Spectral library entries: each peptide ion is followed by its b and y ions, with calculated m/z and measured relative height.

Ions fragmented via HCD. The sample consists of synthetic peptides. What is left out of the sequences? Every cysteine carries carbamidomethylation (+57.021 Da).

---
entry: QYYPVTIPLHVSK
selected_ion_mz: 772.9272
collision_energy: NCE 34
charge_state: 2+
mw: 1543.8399
m_z: [147.113,234.145,292.129,333.213,340.708,455.193,470.272,497.308,545.835,552.245,583.356,627.366,680.409,793.493,894.541,993.609,1090.662,1253.725]
relInt: [8,8,43,7,1,38,20,1,7,1,2,3,100,14,31,13,86,19]
label: ["y1","y2","b2","y3","y6++","b3","y4","y9++","y10++","b4","y5","y11++","y6","y7","y8","y9","y10","y11"]

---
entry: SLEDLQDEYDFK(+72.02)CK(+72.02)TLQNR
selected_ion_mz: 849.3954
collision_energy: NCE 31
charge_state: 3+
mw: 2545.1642
m_z: [175.119,201.123,289.162,330.166,416.238,417.220,445.193,530.305,558.277,631.352,669.845,686.336,778.344,801.362,808.891,831.468,930.405,930.925,991.499,1093.468,1208.495,1338.683,1355.564,1555.680]
relInt: [46,78,59,16,10,73,43,71,24,100,13,15,6,6,5,70,5,2,2,1,4,18,5,3]
label: ["y1","b2","y2","b3","y6++","y3","b4","y4","b5","y5","y9++","b6","b12++","b7","y11++","y6","b8","y13++","y7","b9","b10","y9","b11","b12"]

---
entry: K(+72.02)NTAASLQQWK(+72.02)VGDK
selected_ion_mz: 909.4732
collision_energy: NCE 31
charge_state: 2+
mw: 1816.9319
m_z: [147.113,262.140,315.166,416.214,418.230,487.251,618.346,645.320,701.870,758.404,804.425,932.484,1060.542,1173.626,1200.601,1260.658,1331.695,1402.733,1503.780,1617.823]
relInt: [46,28,68,100,60,9,38,19,3,5,15,14,18,16,2,38,24,16,21,1]
label: ["y1","y2","b2","b3","y4","b4","y5","b6","y12++","b7","y6","y7","y8","y9","b10","y10","y11","y12","y13","y14"]